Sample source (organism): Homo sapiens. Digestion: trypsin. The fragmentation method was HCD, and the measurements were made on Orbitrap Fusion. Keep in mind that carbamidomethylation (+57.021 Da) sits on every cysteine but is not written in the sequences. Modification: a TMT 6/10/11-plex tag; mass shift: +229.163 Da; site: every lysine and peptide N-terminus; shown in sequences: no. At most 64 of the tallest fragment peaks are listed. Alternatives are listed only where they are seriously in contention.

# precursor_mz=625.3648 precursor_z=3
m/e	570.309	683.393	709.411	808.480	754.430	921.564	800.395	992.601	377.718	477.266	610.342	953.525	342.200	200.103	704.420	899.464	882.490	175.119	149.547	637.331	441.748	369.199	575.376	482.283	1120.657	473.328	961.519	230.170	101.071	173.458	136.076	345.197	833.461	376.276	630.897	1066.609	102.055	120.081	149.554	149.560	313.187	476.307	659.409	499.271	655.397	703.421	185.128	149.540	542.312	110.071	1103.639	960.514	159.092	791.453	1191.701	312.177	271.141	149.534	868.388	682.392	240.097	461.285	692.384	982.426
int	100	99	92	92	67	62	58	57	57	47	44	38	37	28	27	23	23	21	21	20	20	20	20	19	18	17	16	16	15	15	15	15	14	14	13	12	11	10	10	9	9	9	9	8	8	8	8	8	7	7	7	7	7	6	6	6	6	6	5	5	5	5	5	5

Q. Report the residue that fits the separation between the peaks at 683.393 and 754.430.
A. The difference is 71.037, which corresponds to alanine (A), residue mass 71.037.

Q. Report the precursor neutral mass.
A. 1873.073 Da = 3 × (m/z − 1.00728).

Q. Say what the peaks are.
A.
ion	m/z
imm. Q	101.07
imm. H	110.07
y1	175.12
internal-AL	185.13
internal-AQ	200.10
intact tag	230.17
internal-AQA	271.14
y2	312.18
internal-LAQ	313.19
b1	345.20
y3	369.20
y8^2+	461.29
y4	482.28
b3	499.27
a4	542.31
b4	570.31
y5	610.34
a5	655.40
b5	683.39
y6-17	692.38
y6	709.41
b6	754.43
y7-17	791.45
y7	808.48
b7	882.49
y8	921.56
b8	953.53
y9	992.60
b9	1066.61
y10-17	1103.64
y10	1120.66
y11	1191.70

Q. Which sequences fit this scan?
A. DPGALAQALVVQLGHR
Posterior probability: 99%

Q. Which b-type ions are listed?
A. b1, b3, b4, b5, b6, b7, b8 and b9.